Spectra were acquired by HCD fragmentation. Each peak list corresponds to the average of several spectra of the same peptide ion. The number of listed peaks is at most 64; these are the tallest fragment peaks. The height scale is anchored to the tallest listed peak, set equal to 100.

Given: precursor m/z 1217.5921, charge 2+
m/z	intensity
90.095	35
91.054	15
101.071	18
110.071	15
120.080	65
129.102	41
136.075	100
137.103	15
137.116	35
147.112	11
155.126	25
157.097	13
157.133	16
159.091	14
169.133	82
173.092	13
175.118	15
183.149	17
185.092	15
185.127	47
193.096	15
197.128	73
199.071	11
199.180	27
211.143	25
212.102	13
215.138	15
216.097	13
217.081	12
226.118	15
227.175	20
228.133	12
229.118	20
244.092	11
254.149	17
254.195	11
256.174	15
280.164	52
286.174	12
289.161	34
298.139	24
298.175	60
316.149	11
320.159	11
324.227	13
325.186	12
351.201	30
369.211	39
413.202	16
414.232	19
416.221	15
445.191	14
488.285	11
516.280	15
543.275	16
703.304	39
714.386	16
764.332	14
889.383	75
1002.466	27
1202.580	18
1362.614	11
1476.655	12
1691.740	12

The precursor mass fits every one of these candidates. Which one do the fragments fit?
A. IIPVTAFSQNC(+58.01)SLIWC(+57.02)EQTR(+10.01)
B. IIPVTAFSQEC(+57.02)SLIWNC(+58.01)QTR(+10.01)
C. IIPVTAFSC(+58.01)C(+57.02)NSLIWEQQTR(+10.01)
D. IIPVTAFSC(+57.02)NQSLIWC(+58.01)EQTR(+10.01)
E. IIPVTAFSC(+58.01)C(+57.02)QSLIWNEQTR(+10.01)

A fits best.

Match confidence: 99%
Peak labels: 101.071 -> immonium Q | 120.080 -> immonium F | 159.091 -> immonium W | 185.127 -> y1 | 199.180 -> a2 | 227.175 -> b2 | 280.164 -> internal-PVT-H2O | 286.174 -> y2 | 298.175 -> internal-PVT | 320.159 -> internal-TAF | 324.227 -> b3 | 369.211 -> internal-PVTA | 414.232 -> y3 | 516.280 -> internal-PVTAF | 543.275 -> y4 | 703.304 -> y5 | 889.383 -> y6 | 1002.466 -> y7 | 1202.580 -> y9